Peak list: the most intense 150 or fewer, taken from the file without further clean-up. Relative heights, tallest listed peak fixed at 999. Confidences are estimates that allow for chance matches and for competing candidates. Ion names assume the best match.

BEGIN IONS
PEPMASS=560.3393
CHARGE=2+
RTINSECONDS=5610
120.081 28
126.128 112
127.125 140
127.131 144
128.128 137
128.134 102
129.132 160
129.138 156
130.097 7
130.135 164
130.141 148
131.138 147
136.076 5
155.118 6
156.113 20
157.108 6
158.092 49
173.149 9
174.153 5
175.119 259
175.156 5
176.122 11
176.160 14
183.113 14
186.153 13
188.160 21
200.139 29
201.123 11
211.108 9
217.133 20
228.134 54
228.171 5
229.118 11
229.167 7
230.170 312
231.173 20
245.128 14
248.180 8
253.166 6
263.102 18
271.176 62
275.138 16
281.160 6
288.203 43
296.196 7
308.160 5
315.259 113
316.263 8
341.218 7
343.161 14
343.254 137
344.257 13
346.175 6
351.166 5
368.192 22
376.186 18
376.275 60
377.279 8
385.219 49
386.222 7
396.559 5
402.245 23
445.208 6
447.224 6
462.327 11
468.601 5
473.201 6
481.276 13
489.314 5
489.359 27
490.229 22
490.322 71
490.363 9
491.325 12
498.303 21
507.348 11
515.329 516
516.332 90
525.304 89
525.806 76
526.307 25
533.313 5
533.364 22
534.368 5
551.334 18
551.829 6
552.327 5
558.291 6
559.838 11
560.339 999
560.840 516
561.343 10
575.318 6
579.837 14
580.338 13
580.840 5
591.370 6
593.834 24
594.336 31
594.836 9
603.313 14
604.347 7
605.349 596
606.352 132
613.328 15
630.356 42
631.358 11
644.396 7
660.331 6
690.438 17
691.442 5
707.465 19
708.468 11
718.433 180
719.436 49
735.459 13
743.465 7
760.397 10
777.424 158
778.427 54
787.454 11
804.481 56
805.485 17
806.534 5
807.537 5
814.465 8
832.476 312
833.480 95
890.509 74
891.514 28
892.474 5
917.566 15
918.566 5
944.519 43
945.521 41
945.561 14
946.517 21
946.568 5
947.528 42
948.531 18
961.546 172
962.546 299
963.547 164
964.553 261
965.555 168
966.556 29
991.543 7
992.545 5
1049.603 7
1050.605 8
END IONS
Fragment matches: 120.08 is F immonium, 126.13 is tag reporter, 127.13 is tag reporter, 127.13 is tag reporter, 128.13 is tag reporter, 128.13 is tag reporter, 129.13 is tag reporter, 129.14 is tag reporter, 130.14 is tag reporter, 130.14 is tag reporter, 131.14 is tag reporter, 157.11 is y1-H2O, 158.09 is y1-NH3, 175.12 is y1, 176.12 is y1 13C, 200.14 is internal LN-CO, 201.12 is internal DL-CO, 228.13 is internal LN, 229.12 is internal DL, 230.17 is whole tag, 231.17 is whole tag 13C, 263.10 is internal FD, 271.18 is y2-NH3, 288.20 is y2, 315.26 is a1, 316.26 is a1 13C, 341.22 is internal LNI, 343.16 is internal DLN, 343.25 is b1, 344.26 is b1 13C, 376.19 is internal FDL, 385.22 is y3-NH3, 386.22 is y3-NH3 13C, 402.25 is y3, 462.33 is a2, 490.23 is internal FDLN, 490.32 is b2, 491.33 is b2 13C, 498.30 is y4-NH3, 515.33 is y4, 516.33 is y4 13C, 551.33 is precursor-H2O++, 560.34 is precursor++, 560.84 is precursor++ 13C, 561.34 is precursor++ 13C2, 605.35 is b3, 606.35 is b3 13C, 613.33 is y5-NH3, 630.36 is y5, 631.36 is y5 13C, 690.44 is a4, 691.44 is a4 13C, 718.43 is b4, 719.44 is b4 13C, 760.40 is y6-NH3, 777.42 is y6, 778.43 is y6 13C, 804.48 is a5, 805.49 is a5 13C, 814.47 is b5-H2O, 832.48 is b5, 833.48 is b5 13C, 917.57 is a6, 918.57 is a6 13C, 945.56 is b6, 946.57 is b6 13C
Best candidate: [+229.1629]-IFDLNIR, probability 99%
Modifications: a TMT 6/10/11-plex tag on the N-terminus
Explained intensity: 75%
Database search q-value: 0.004

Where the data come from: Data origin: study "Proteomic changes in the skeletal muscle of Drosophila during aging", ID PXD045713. Organism(s): Drosophila melanogaster. Conditions of this sample: run type: fraction series; strain: w1118; material: thorax (skeletal muscle), male; mixed conditions: age 1 week and 8 weeks; fraction: 9. Digested with trypsin. Setup: Orbitrap Fusion, HCD.